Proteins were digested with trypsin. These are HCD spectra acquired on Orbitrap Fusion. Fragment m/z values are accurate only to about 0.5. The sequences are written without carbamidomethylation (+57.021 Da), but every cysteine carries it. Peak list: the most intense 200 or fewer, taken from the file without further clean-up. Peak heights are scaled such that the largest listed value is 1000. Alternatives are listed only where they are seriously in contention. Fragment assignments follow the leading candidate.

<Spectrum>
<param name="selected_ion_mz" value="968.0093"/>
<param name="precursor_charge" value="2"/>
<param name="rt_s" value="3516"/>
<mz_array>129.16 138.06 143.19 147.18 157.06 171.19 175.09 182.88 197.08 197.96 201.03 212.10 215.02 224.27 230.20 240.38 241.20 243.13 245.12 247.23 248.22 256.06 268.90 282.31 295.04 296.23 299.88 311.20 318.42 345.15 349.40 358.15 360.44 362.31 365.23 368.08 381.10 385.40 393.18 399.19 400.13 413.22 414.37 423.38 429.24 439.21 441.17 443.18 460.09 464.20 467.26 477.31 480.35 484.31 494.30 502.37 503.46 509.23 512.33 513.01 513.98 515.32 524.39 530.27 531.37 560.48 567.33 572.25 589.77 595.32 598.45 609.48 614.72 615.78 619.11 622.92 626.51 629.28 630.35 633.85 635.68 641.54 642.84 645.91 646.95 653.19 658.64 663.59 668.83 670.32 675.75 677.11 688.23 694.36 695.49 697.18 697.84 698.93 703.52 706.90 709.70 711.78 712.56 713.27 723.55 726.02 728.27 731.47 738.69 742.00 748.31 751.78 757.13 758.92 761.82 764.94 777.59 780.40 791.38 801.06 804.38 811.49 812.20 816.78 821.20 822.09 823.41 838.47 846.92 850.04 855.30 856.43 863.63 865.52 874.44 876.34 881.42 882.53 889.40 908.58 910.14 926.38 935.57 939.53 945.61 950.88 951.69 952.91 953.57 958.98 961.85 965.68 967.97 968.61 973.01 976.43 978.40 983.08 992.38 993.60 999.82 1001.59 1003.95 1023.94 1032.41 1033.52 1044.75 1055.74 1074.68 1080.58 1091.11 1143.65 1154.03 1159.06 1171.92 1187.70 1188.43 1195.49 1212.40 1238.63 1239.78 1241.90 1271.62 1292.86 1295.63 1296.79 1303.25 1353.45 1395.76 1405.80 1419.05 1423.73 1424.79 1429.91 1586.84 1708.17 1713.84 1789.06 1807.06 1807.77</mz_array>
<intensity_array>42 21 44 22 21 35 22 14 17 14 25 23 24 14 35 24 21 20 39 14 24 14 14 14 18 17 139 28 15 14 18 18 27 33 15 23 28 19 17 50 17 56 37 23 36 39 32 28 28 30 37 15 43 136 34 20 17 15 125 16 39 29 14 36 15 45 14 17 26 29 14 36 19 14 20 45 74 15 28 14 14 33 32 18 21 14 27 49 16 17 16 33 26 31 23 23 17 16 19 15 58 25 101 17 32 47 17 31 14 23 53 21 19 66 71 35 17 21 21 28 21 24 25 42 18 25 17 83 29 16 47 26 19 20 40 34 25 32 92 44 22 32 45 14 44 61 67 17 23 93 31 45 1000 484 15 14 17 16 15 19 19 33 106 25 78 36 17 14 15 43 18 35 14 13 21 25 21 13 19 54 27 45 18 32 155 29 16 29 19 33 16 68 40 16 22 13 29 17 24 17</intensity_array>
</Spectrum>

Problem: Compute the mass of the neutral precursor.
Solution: 1934.004 Da = 2 × (m/z − 1.00728).

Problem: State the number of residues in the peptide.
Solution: It has 19 residues.

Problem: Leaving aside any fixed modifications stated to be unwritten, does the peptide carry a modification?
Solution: The answer is no.

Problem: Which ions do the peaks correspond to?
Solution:
- 147.18: y1 +K
- 248.22: y2 +T
- 480.35: y4 +MT
- 595.32: y5 +D
- 694.36: y6 +V
- 951.69: y9 +ASV
- 1080.58: y10 +E
- 1238.63: y12 +SA
- 1295.63: y13 +G
- 1423.73: y14 +K
- 712.56: y14++
- 761.82: y15++ +V
- 171.19: b2 +GI
- 413.22: b4 +EL
- 512.33: b5 +V
- 1586.84: b16
- 129.16: y1-H2O
- 230.20: y2-H2O
- 494.30: b5-H2O
- 838.47: b9-NH3
- 143.19: a2
- 484.31: a5
- 958.98: precursor-H2O++
- 1239.78: y12 isotope
- 1296.79: y13 isotope
- 1424.79: y14 isotope

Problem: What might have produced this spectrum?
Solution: GIELVKGSAEASVVDMTTK (99%)

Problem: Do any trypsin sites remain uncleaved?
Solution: Count: 1. Location: after K6.

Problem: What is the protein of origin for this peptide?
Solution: DUF1508 domain-containing protein (BK022_23070, A0A1S1P0R7), residues 41 to 59.